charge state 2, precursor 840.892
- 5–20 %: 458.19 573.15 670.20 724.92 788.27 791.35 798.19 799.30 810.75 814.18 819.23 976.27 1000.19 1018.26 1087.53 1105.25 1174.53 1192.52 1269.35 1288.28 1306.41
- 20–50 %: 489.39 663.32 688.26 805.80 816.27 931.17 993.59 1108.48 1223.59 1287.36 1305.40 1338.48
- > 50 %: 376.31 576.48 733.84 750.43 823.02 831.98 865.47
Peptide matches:
* VDQDDDQDSSSLK[+229.1629] (confident, 99%)
Modifications: a TMT 6/10/11-plex tag on K13; Theoretical neutral mass: 1679.7689 Da; Intensity explained: 87%; Backbone bonds with an ion: 12 of 12; From protein: RING finger protein 214 (Rnf214, Q8BFU3); Measured neutral mass: 1679.769 Da
Interpreted peaks:
831.98	parent-H2O++
376.31	y1
865.47	y6
750.43	y5
576.48	y3
733.84	y11++
663.32	y4
489.39	y2
1305.40	b12
931.17	b8
993.59	y7
1108.48	y8
816.27	b7
1287.36	b12-H2O
688.26	b6
1223.59	y9
1338.48	y10
788.27	a7
724.92	y11-H2O++
1018.26	b9
1087.53	b10-H2O
573.15	b5
791.35	y12++
1174.53	b11-H2O
1105.25	b10
1192.52	b11
458.19	b4
1288.28	b12-H2O 13C
1306.41	b12 13C
1000.19	b9-H2O
798.19	b7-H2O
670.20	b6-H2O
976.27	y7-NH3

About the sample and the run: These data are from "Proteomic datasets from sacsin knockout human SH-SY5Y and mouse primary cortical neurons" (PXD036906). Derived from Mus musculus. Digestion enzyme: trypsin. The fragmentation method was CID. MS2 resolution: low (0.5 m/z tolerance).